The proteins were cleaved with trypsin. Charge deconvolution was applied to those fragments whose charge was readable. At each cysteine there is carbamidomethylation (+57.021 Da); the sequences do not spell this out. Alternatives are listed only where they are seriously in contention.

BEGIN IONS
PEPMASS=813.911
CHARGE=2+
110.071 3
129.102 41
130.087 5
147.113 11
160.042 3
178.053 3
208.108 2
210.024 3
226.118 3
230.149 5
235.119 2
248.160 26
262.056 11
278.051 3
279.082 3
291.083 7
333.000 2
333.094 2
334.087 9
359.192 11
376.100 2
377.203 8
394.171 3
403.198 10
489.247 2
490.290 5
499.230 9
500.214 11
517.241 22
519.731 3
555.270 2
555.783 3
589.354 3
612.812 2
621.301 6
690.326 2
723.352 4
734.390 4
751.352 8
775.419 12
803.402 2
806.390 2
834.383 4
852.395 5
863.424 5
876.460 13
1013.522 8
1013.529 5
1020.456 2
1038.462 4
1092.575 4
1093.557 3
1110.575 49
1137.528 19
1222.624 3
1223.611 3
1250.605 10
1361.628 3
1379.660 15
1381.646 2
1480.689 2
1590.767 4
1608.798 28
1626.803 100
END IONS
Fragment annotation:
m/z 110.071: immonium H
m/z 129.102: y1-18
m/z 130.087: y1-17
m/z 147.113: y1
m/z 230.149: y2-18
m/z 235.119: internal PH
m/z 248.160: y2
m/z 359.192: y3-18
m/z 377.203: y3
m/z 403.198: b3
m/z 489.247: a4
m/z 490.290: y4
m/z 499.230: b4-18
m/z 500.214: b4-17
m/z 517.241: b4
m/z 519.731: b9^2+
m/z 555.783: y10^2+
m/z 589.354: y5
m/z 612.812: y11^2+
m/z 621.301: internal PHTGEV
m/z 690.326: b12^2+
m/z 723.352: a6
m/z 751.352: b6
m/z 775.419: y7
m/z 834.383: b7-18
m/z 852.395: b7
m/z 876.460: y8
m/z 1013.529: y9
m/z 1020.456: b9-18
m/z 1038.462: b9
m/z 1092.575: y10-18
m/z 1093.557: y10-17
m/z 1110.575: y10
m/z 1137.528: b10
m/z 1222.624: a11
m/z 1250.605: b11
m/z 1361.628: b12-18
m/z 1379.660: b12
m/z 1480.689: b13
m/z 1626.803: precursor
Sequence: [-17.0265]-QYKNPHTGEVIETK - 0.99
Formula: C72H111N19O24
Theoretical neutral mass: 1625.8049 Da
Intensity explained: 79%